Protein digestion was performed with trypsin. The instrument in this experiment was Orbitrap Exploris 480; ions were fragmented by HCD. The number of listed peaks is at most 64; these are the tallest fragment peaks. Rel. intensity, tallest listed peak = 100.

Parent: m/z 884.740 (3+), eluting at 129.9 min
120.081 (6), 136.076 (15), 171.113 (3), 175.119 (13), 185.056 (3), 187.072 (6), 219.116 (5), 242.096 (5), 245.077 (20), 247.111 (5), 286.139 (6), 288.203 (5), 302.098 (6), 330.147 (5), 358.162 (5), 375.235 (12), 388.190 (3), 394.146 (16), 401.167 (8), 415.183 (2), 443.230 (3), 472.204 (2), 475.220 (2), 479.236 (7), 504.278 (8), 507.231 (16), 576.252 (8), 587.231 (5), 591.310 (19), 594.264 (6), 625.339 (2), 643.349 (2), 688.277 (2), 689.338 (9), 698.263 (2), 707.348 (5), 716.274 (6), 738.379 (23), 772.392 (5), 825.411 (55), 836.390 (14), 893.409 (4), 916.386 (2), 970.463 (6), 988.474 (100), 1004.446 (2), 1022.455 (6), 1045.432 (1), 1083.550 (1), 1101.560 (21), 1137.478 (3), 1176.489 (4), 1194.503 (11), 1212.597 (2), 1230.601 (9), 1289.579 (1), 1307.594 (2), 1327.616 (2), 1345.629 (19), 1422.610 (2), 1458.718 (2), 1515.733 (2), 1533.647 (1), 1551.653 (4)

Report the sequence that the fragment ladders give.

The neutral mass is 2651.198 Da for the 3+ precursor at m/z 884.740.

y-ion ladder, read starting at the C-terminus, from H2O plus a proton (19.018):
y1 175.119: +156.101 = R
y2 288.203: +113.084 = L/I
y3 375.235: +87.032 = S
y4 504.278: +129.043 = E
y5 591.310: +87.032 = S
y6 738.379: +147.069 = F
y7 825.411: +87.032 = S
y8 988.474: +163.063 = Y
y9 1101.560: +113.086 = L/I
y10 1230.601: +129.041 = E
y11 1345.629: +115.028 = D
y12 1458.718: +113.089 = L/I
y13 1515.733: +57.015 = G
Gap from the last y ion to MH+: 1136.47 = an unread stretch

Starting from a proton (1.007), the b series reads from the N-terminus:
b2 247.111: +246.104 = maybe M(+15.99) + V; order not shown
b3 394.146: +147.035 = M(+15.99)
b4 507.231: +113.085 = L/I
b5 594.264: +87.033 = S
b6 707.348: +113.084 = L/I
b7 836.390: +129.042 = E
b8 893.409: +57.019 = G
b9 1022.455: +129.046 = E
b10 1137.478: +115.023 = D
b11 1194.503: +57.025 = G
b12 1307.594: +113.091 = L/I
b13 1422.610: +115.016 = D
b14 1551.653: +129.043 = E

So far the sequence reads [246.104]M[Oxidation]LSLEGEDGLDELYSFSESLR, with masses in place of the unread parts. Read L as L or I.

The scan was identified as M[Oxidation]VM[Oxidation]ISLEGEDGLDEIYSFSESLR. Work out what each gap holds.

246.104: M[Oxidation]V, 246.104 by calculation
The whole peptide comes to 2651.198 Da, against 2651.198 measured.

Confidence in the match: 99%
Fragment annotation:
m/z 120.081: immonium F
m/z 136.076: immonium Y
m/z 171.113: internal-GL
m/z 175.119: y1
m/z 187.072: internal-EG
m/z 219.116: a2
m/z 245.077: internal-ED
m/z 247.111: b2
m/z 286.139: internal-DGL
m/z 288.203: y2
m/z 302.098: internal-GED
m/z 330.147: b3-CH4SO
m/z 358.162: internal-LDE
m/z 375.235: y3
m/z 394.146: b3
m/z 401.167: internal-DGLD
m/z 415.183: internal-EDGL
m/z 443.230: b4-CH4SO
m/z 479.236: a4
m/z 504.278: y4
m/z 507.231: b4
m/z 576.252: b5-H2O
m/z 591.310: y5
m/z 594.264: b5
m/z 643.349: b6-CH4SO
m/z 689.338: b6-H2O
m/z 707.348: b6
m/z 738.379: y6
m/z 772.392: b7-CH4SO
m/z 825.411: y7
m/z 836.390: b7
m/z 893.409: b8
m/z 970.463: y8-H2O
m/z 988.474: y8
m/z 1004.446: b9-H2O
m/z 1022.455: b9
m/z 1083.550: y9-H2O
m/z 1101.560: y9
m/z 1137.478: b10
m/z 1176.489: b11-H2O
m/z 1194.503: b11
m/z 1212.597: y10-H2O
m/z 1230.601: y10
m/z 1289.579: b12-H2O
m/z 1307.594: b12
m/z 1327.616: y11-H2O
m/z 1345.629: y11
m/z 1422.610: b13
m/z 1458.718: y12
m/z 1515.733: y13
m/z 1533.647: b14-H2O
m/z 1551.653: b14